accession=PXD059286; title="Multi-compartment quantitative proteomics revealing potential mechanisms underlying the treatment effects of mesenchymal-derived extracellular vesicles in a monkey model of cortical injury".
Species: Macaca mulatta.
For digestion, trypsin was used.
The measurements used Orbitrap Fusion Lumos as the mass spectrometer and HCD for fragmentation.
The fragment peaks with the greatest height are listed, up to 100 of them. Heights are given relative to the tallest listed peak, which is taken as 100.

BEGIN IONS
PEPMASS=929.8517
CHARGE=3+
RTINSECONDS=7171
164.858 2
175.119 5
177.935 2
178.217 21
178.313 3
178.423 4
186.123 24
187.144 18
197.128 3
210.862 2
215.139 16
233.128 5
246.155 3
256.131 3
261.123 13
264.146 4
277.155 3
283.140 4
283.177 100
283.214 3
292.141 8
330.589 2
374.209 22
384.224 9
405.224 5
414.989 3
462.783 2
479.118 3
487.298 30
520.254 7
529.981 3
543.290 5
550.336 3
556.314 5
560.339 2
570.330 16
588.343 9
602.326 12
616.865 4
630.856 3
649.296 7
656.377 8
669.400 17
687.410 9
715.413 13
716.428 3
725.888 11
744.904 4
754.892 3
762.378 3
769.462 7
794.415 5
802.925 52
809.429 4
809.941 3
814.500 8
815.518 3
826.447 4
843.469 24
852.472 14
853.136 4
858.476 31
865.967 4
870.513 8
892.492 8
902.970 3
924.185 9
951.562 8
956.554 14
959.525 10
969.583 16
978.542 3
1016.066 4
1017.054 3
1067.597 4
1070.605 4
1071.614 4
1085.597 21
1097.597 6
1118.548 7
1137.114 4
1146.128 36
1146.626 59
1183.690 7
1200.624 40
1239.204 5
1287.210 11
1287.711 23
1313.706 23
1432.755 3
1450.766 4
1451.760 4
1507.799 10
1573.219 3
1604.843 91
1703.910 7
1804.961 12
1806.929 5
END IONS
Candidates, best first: {"ITPGKPYILTVPGHLDEIQLDIQAR": "secure"}
Mods: none; Monoisotopic mass: 2786.5331 Da; Precursor error: +0.1 ppm; Intensity explained: 79%; Cleavages seen: 20 of 24; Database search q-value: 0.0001; Observed mass: 2786.533 Da
Explained peaks: y1 (175.119); y2 (246.155); y4 (487.298); y5 (602.326); y6 (715.413); y7 (843.469); y8 (956.554); y9 (1085.597); y10 (1200.624); y11 (1313.706); y12 (1450.766); y12^2 (725.888); y13 (1507.799); y14 (1604.843); y14^2 (802.925); y15 (1703.910); y16 (1804.961); y17^2 (959.525); y18^2 (1016.066); y19^2 (1097.597); y20^2 (1146.128); y23^2 (1287.210); y23^3 (858.476); b2 (215.139); b8 (870.513); b13^2 (669.400); y7-NH3 (826.447); y12-H2O (1432.755); y14-NH3^2 (794.415); y20-H2O^2 (1137.114); b2-H2O (197.128); a2 (187.144); prec-NH3^3 (924.185); internal GK (186.123); internal PY-CO (233.128); internal TPG (256.131); internal PY (261.123); internal YI (277.155); internal PGK (283.177); internal PGH (292.141); internal PYI (374.209); internal TPGK (384.224); internal PGHL (405.224); internal PGHLD (520.254); internal PGKPY (543.290); internal PYILT (588.343); internal PGHLDE (649.296); internal PGKPYI (656.377); internal PYILTV (687.410); y20^2 isotope (1146.626); y23^2 isotope (1287.711); y12 isotope (1451.760)